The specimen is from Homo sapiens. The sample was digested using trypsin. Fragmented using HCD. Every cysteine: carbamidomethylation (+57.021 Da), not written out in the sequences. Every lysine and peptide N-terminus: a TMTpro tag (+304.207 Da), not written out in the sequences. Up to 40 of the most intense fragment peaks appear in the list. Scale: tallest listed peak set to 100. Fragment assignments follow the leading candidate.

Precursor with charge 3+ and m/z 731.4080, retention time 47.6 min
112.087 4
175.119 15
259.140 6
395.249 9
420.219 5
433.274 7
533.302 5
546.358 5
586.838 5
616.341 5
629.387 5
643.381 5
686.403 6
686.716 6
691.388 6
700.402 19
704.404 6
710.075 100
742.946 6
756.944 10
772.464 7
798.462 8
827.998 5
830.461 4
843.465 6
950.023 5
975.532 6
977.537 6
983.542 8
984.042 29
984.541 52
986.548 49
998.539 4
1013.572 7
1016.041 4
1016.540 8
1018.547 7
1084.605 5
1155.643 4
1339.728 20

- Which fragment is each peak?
  y1 = 175.119; y4 = 420.219; y5 = 533.302; b1 = 433.274; b2 = 546.358; b4 2+ = 395.249; b9 2+ = 586.838; b10 2+ = 643.381; b11 2+ = 700.402; b12 2+ = 756.944; b13 2+ = 830.461; y2-NH3 = 259.140; y6-CH4SO = 616.341; y8-CH4SO = 843.465; y10-CH4SO = 1013.572; y11-CH4SO = 1084.605; y14-CH4SO = 1339.728; b4-NH3 = 772.464; b9-NH3 = 1155.643; b16-H2O 2+ = 950.023; parent-CH4SO 3+ = 710.075; R-NH3 immonium = 112.087

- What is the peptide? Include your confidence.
  QISRPSAAGINLM[+15.9949]IGSTR, probability 0.99